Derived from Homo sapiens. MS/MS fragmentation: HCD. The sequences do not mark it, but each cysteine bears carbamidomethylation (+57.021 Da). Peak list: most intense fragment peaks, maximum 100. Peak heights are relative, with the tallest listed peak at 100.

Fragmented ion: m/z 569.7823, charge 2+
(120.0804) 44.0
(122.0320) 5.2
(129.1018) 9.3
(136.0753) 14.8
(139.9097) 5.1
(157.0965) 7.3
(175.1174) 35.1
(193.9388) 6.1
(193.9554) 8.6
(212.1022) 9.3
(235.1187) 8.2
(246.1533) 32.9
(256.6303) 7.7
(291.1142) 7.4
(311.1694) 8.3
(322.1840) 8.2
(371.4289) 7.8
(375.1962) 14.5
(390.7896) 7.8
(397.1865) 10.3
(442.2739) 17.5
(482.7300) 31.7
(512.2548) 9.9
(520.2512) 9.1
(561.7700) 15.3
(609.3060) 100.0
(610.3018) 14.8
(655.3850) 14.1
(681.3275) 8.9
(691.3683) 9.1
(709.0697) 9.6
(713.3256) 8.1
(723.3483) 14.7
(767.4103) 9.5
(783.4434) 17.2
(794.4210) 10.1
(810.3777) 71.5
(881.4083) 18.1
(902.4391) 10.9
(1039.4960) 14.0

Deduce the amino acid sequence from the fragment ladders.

Since the precursor at m/z 569.7823 has charge 2+, its neutral mass is 1137.550 Da.

Starting from water plus a proton (19.018), the y series reads from the C-terminus:
y1 175.1174: +156.0996 = R
y2 246.1533: +71.0359 = A
y3 375.1962: +129.0429 = E
y4 512.2548: +137.0586 = H
y5 609.3060: +97.0512 = P
y6 723.3483: +114.0423 = N
y7 810.3777: +87.0294 = S
y8 881.4083: +71.0306 = A
y10 1039.4960: +158.0877 = a gap, perhaps A + S, or G + T
End of the y ladder to MH+: 99.06 = V

The steps fix V[158.0877 Da]ASNPHEAR, where a mass stands for residues that they leave open.

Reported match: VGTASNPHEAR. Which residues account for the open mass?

GT weighs 158.069, for the gap of 158.0877.
Peptide mass: 1137.553 Da (calculated).

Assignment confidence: confident
Peak annotations: 175.1174 -> y1; 246.1533 -> y2; 375.1962 -> y3; 512.2548 -> y4; 609.3060 -> y5; 723.3483 -> y6; 810.3777 -> y7; 881.4083 -> y8; 1039.4960 -> y10; 520.2512 -> y10^2; 157.0965 -> b2; 482.7300 -> b10^2; 397.1865 -> y7-NH3^2; 311.1694 -> b4-H2O; 129.1018 -> a2; 212.1022 -> internal NP; 235.1187 -> internal PH